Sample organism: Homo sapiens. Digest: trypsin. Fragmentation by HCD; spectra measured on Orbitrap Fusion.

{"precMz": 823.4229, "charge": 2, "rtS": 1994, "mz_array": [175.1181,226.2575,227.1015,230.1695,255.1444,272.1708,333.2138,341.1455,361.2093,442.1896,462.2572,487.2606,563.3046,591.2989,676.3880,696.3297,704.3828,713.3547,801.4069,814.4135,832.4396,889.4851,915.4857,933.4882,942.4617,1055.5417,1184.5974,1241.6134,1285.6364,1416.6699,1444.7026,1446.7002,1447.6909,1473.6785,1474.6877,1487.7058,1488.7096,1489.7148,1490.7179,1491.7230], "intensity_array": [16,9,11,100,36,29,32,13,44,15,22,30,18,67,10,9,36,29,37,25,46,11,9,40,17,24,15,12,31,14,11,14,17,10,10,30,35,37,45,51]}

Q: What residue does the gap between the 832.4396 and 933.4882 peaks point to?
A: That is a gap of 101.0486, so it matches threonine (T) (residue mass 101.0477).

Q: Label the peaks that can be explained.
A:
175.1181 y1
272.1708 y2
487.2606 y4
713.3547 y6
942.4617 y8
1055.5417 y9
1184.5974 y10
1285.6364 y11
361.2093 b1
462.2572 b2
591.2989 b3
704.3828 b4
832.4396 b5
933.4882 b6
255.1444 y2-NH3
696.3297 y6-NH3
915.4857 b6-H2O
333.2138 a1
563.3046 a3
676.3880 a4
227.1015 internal PE
341.1455 internal PEN
442.1896 internal TPEN
230.1695 intact tag

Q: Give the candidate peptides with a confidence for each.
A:
1) [TMT6plex]-MTEIQTPENTPR	99%